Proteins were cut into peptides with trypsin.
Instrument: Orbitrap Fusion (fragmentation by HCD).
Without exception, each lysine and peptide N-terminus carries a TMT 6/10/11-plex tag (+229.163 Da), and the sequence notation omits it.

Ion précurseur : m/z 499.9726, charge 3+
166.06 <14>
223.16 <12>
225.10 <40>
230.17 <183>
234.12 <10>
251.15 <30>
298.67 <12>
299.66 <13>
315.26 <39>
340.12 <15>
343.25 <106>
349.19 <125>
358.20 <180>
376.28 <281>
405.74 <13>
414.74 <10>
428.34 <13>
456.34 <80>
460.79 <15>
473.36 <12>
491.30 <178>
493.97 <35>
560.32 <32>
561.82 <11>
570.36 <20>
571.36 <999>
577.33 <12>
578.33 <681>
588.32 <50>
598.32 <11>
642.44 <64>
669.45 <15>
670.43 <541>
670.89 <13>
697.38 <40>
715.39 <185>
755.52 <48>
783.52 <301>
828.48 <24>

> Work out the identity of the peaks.
376.28 = y1+; 491.30 = y2+; 578.33 = y3+; 715.39 = y4+; 358.20 = y4++; 828.48 = y5+; 414.74 = y5++; 343.25 = b1+; 456.34 = b2+; 571.36 = b3+; 670.43 = b4+; 783.52 = b5+; 460.79 = b6++; 561.82 = b8++; 560.32 = y3-H2O+; 697.38 = y4-H2O+; 349.19 = y4-H2O++; 405.74 = y5-H2O++; 315.26 = a1+; 428.34 = a2+; 642.44 = a4+; 755.52 = a5+; 493.97 = prec-H2O+++; 223.16 = internal LH-CO; 225.10 = internal HS; 251.15 = internal LH; 340.12 = internal HSD; 230.17 = whole tag

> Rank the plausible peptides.
LIDVLHSDK
Estimated confidence: very strong, 99%
Could also be: none

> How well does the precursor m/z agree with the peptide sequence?
The m/z calculates to 499.9729, so the error is -0.6 ppm.

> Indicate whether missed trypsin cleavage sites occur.
No site was missed.

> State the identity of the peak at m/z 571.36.
The signal at m/z 571.36 corresponds to b3+, namely the first 3 residues (LID), charge 1+.